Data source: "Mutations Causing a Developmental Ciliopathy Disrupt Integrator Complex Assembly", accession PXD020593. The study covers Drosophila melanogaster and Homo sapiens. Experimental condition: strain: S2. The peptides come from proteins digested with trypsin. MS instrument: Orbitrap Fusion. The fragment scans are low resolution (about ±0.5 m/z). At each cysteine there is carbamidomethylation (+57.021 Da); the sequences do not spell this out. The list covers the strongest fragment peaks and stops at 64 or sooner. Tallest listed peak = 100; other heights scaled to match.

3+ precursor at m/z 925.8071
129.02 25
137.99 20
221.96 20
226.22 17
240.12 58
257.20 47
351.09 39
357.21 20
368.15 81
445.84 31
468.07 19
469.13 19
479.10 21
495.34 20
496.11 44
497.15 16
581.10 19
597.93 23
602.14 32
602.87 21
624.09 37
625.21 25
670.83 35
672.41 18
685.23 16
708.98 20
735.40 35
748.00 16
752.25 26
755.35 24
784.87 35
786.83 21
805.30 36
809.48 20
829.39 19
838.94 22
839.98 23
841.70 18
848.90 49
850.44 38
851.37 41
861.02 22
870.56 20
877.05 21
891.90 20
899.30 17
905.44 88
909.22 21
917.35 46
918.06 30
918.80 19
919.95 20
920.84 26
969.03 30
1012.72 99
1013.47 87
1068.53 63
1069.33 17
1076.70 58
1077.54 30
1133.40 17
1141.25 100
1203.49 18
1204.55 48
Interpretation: (-17.03)-QQQQQQSQLQVQHPQQPQRPPQK (high, 99%)
Molecular formula: C117H187N41O38; Precursor mass error: +1.2 ppm; Bond coverage: 14 of 22; Source protein: Nuclear receptor coactivator 6, isoform F (Ncoa6, A8DYV5); Organism: Drosophila melanogaster; Order taken from the database: Q1-Q2, V11-Q12, P14-Q15, P17-R19, P20-K23
Annotated peaks:
- y1-H2O, 129.02
- b2-H2O, 221.96
- b2, 240.12
- y2-H2O, 257.20
- b3-NH3, 351.09
- b3, 368.15
- y4, 469.13
- b4-NH3, 479.10
- b4, 496.11
- b4 13C, 497.15
- b5, 624.09
- y11^2+, 670.83
- b6, 752.25
- y13^2+, 784.87
- b13^2+, 786.83
- y14^2+, 848.90
- y7, 850.44
- b15^2+, 899.30
- y15^2+, 905.44
- p-H2O^3+, 919.95
- y16^2+, 969.03
- y17^2+, 1012.72
- y18^2+, 1076.70
- y10, 1203.49
- y20^2+, 1204.55